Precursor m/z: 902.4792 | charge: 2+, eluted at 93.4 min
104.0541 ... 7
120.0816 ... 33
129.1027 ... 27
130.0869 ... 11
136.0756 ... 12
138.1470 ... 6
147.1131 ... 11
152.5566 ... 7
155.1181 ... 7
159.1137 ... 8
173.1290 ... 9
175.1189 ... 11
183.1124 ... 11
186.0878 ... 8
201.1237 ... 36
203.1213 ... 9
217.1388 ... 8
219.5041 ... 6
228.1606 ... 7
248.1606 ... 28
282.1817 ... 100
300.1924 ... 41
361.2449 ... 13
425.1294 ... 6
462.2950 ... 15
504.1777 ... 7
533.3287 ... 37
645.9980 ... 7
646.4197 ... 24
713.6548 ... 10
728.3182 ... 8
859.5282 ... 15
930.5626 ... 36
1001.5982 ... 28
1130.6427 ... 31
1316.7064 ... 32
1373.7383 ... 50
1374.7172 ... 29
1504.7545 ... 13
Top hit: ISVMGGEQ(+0.98)AANVLATITK (very strong, 99%)
Modified residues: deamidation on Q8; Elemental formula: C77H134N20O27S; Calculated monoisotopic mass: 1802.9448 Da; Intensity explained: 75%; Bond coverage: 14 of 17; Source protein: Methylcrotonoyl-CoA carboxylase beta chain, mitochondrial (MCCC2, Q9HCC0); Location: 470-487; Taxon: Homo sapiens; Order not shown by the fragments: I1-S2, G6-E7, N11-V12
Peak labels: {"104.0541": "imm(M)", "129.1027": "y1-H2O", "130.0869": "y1-NH3", "147.1131": "y1", "173.1290": "a2", "183.1124": "b2-H2O", "186.0878": "internal AN", "201.1237": "b2", "248.1606": "y2", "282.1817": "b3-H2O", "300.1924": "b3", "361.2449": "y3", "462.2950": "y4", "533.3287": "y5", "646.4197": "y6", "859.5282": "y8", "930.5626": "y9", "1001.5982": "y10", "1130.6427": "y11", "1316.7064": "y13", "1373.7383": "y14"}

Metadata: The analysed material came from Homo sapiens. Recorded for this sample: material: kidney tissue; method: LC-MS/MS, Q Exactive HF. Proteins were cut into peptides with trypsin. The method of fragmentation was HCD.